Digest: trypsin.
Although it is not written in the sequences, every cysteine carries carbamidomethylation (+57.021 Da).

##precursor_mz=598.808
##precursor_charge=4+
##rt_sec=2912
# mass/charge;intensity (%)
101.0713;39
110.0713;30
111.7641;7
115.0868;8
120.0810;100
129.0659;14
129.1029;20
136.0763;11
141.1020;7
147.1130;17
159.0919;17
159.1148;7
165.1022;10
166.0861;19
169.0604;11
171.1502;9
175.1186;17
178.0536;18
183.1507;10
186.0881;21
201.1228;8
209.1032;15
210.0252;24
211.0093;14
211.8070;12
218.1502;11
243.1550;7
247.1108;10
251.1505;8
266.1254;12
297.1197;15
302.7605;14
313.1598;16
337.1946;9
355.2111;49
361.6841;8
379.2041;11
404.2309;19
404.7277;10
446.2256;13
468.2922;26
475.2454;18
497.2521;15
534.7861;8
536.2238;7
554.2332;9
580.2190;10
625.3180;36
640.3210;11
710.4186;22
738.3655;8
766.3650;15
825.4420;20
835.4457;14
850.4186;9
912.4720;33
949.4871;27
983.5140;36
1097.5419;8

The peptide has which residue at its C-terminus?
Lysine, symbol K.

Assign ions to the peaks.
147.1130 is y1; 218.1502 is y2; 355.2111 is y3; 468.2922 is y4; 710.4186 is y6; 825.4420 is y7; 912.4720 is y8; 983.5140 is y9; 247.1108 is b2; 497.2521 is b4; 625.3180 is b5; 313.1598 is b5(2+); 361.6841 is b6(2+); 835.4457 is b7; 949.4871 is b9; 475.2454 is b9(2+); 129.1029 is y1-18; 201.1228 is y2-17; 640.3210 is y12-17(2+); 186.0881 is int QG; 209.1032 is int HA; 251.1505 is int IH; 266.1254 is int HQ; 101.0713 is immonium Q; 110.0713 is immonium H; 120.0810 is immonium F

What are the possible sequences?
VM[Oxidation]IHQPLGGFQGQASDIEIHAK
ID confidence: 99%

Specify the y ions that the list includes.
y1, y2, y3, y4, y6, y7, y8 and y9.

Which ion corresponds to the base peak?
For m/z 120.0810, the assignment is immonium F: the immonium ion of phenylalanine.

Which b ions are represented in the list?
b2, b4, b5, b6, b7 and b9.